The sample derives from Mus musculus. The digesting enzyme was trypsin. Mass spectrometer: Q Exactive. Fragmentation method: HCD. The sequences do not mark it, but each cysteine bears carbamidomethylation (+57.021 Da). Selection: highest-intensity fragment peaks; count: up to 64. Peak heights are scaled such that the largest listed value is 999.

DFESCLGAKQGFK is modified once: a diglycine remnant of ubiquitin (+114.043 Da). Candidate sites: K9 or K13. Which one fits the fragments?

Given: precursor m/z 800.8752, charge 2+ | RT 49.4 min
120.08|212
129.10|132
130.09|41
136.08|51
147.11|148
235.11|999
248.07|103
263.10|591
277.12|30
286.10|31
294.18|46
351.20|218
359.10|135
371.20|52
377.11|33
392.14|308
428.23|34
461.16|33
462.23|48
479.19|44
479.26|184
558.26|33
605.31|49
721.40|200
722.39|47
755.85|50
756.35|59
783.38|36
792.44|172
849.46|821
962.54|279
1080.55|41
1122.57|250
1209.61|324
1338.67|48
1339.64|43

The site is K9, and the peptide is written DFESCLGAK[GG]QGFK. Evidence: y1 at 147.11, y3 at 351.20 and y4 at 479.26. Fits K9. Does not fit K13.

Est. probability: 99%
Marked peaks:
120.08  imm(F)
129.10  y1-18
130.09  y1-17
147.11  y1
235.11  a2
248.07  int SC
263.10  b2
277.12  int FE
294.18  y2
351.20  y3
359.10  int ESC-18
371.20  int K[GG]Q
377.11  int ESC
392.14  b3
428.23  int K[GG]QG
461.16  b4-18
462.23  y4-17
479.26  y4
605.31  y10^2
721.40  y5
792.44  y6
849.46  y7
962.54  y8
1122.57  y9
1209.61  y10